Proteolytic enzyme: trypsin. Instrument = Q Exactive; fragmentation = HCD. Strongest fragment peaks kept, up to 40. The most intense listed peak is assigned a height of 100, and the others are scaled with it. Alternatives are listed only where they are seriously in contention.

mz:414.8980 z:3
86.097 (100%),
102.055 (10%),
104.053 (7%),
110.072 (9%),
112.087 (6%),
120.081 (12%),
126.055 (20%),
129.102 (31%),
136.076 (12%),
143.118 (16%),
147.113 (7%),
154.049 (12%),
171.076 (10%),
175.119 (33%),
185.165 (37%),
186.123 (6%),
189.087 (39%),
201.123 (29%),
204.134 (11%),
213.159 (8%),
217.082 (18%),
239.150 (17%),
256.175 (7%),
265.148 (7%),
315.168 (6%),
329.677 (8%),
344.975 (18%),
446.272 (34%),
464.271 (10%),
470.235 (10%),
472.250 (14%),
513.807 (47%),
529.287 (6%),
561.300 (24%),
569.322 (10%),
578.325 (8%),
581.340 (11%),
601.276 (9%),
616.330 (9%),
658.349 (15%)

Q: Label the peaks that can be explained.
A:
86.097 → imm(L/I)
102.055 → imm(E)
112.087 → imm(R-NH3)
175.119 → y1
186.123 → y3-H2O++
189.087 → a2
217.082 → b2
256.175 → VR internal
329.677 → y6++
446.272 → y4
464.271 → y8++
472.250 → b4
513.807 → y9++
561.300 → y5
569.322 → y10-H2O++
578.325 → y10++
658.349 → y6

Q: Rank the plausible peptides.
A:
1) SEVRLPN(deam)GTIR (very high, 99%)

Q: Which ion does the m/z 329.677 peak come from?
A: The peak at m/z 329.677 is assigned to y6++, which represents the last 6 residues (PNGTIR), charge 2+.

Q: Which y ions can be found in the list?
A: y1, y4, y5, y6, y8, y9 and y10.